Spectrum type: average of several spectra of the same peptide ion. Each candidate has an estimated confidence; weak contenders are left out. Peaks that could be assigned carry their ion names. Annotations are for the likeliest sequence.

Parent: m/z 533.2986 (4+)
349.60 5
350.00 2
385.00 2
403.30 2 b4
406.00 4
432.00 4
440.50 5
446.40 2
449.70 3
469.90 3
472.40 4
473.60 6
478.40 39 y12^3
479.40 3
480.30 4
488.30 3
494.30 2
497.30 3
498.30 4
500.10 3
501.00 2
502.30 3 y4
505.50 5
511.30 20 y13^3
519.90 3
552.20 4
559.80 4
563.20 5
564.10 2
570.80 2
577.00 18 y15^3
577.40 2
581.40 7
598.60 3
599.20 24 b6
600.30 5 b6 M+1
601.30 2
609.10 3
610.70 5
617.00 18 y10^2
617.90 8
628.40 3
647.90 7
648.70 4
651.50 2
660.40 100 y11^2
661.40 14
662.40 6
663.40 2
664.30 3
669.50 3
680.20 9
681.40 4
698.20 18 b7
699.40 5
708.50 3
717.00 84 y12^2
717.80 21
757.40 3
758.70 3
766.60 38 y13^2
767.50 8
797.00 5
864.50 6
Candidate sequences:
  STLTPVVISNMDEIKELIK [99%]
Modifications: none | Chemical formula: C94H164N22O31S | Monoisotopic mass: 2129.1654 Da | Intensity explained: 61% | Bond coverage: 6 of 18 | Source protein: PTS system glucose-specific EIIA component (crr, P69783) | Protein's organism: Escherichia coli

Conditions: The sample derives from Escherichia coli. These are CID spectra. Expect fragment mass errors of up to 0.5 m/z.